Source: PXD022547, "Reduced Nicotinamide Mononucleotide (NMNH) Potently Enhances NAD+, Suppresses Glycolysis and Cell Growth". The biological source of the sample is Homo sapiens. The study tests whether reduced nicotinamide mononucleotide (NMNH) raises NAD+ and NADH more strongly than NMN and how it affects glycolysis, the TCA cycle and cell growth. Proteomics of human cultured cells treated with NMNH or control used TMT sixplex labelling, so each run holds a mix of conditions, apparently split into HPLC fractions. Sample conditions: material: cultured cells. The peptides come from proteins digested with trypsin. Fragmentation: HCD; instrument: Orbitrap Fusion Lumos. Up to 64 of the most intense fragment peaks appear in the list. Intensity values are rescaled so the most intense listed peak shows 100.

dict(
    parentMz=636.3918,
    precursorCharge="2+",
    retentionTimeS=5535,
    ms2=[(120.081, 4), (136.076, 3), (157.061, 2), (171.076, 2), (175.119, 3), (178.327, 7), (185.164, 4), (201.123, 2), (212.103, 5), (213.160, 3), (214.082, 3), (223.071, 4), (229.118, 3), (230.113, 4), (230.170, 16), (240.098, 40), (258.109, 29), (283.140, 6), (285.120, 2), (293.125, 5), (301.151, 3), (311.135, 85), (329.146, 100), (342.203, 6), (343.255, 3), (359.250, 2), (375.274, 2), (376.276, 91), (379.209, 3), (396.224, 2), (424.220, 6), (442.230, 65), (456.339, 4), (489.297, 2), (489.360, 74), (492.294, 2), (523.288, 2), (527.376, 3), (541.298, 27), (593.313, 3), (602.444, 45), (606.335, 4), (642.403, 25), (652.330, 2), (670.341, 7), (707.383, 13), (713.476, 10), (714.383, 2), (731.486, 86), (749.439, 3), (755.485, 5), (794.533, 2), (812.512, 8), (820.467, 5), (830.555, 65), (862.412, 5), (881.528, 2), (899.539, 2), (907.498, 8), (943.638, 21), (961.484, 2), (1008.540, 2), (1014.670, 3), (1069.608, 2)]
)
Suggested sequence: GELIQELIK(tmt)
Match probability: 95%
Mods: a TMT 6/10/11-plex tag on K9; Matched intensity: 38%; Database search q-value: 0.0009; Protein's organism: Homo sapiens; Neutral mass: 1270.769 Da
Ions assigned:
230.170,whole tag
359.250,y1-NH3
376.276,y1
489.360,y2
523.288,b5-H2O
541.298,b5
602.444,y3
652.330,b6-H2O
670.341,b6
713.476,y4-H2O
731.486,y4